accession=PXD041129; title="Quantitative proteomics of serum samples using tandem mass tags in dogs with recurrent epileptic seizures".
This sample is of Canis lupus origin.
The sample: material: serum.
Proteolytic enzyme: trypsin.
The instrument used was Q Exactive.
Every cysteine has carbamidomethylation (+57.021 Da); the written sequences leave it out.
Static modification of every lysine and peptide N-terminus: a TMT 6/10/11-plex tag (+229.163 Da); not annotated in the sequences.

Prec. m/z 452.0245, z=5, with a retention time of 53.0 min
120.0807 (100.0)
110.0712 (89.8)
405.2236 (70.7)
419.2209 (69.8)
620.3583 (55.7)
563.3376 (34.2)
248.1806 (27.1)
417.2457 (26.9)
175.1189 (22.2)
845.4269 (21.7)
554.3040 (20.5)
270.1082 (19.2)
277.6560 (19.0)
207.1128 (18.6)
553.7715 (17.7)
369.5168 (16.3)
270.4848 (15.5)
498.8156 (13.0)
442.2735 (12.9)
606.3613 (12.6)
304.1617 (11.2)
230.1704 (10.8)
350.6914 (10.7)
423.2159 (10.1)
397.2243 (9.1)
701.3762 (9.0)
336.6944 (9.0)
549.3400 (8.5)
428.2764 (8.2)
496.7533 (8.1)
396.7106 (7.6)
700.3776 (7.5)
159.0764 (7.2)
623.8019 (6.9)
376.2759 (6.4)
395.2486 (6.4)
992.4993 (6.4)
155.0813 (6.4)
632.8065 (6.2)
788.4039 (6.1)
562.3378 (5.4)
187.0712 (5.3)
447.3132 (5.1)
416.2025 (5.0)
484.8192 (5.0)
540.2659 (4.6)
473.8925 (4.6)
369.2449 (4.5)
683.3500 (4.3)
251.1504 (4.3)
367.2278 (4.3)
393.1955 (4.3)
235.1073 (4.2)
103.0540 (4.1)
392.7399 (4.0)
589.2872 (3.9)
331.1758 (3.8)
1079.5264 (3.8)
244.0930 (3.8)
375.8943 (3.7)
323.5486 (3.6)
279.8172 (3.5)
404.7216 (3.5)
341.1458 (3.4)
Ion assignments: 175.12 y1 | 304.16 y2 | 417.25 y3 | 554.30 y4 | 277.66 y4 2+ | 701.38 y5 | 788.40 y6 | 845.43 y7 | 423.22 y7 2+ | 992.50 y8 | 496.75 y8 2+ | 1079.53 y9 | 540.27 y9 2+ | 473.89 y13 3+ | 700.38 b4 | 350.69 b4 2+ | 419.22 b5 2+ | 279.82 b5 3+ | 331.18 b7 3+ | 553.77 b8 2+ | 369.52 b8 3+ | 589.29 b9 2+ | 393.20 b9 3+ | 632.81 b10 2+ | 683.35 b4-NH3 | 623.80 b10-H2O 2+ | 155.08 int(PG) | 159.08 int(AS) | 187.07 int(DA) | 207.11 int(SF-CO) | 235.11 int(SF) | 244.09 int(GDA) | 251.15 int(HL) | 270.11 int(PGD) | 341.15 int(PGDA) | 110.07 H immonium | 120.08 F immonium | 230.17 cleaved tag
Leading candidate: RPCGHPGDASFGSFHLER
Confidence: 0.99
PTMs: only the fixed ones | Molecular formula: C95[13C]4H147N30[15N]O28S | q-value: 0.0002 | Protein: Complement factor H (CFH, A0A8C0S2A6) | Position in protein: 83-100 | Protein's organism: Canis lupus | Order not shown by the fragments: R1-G4, P6-G7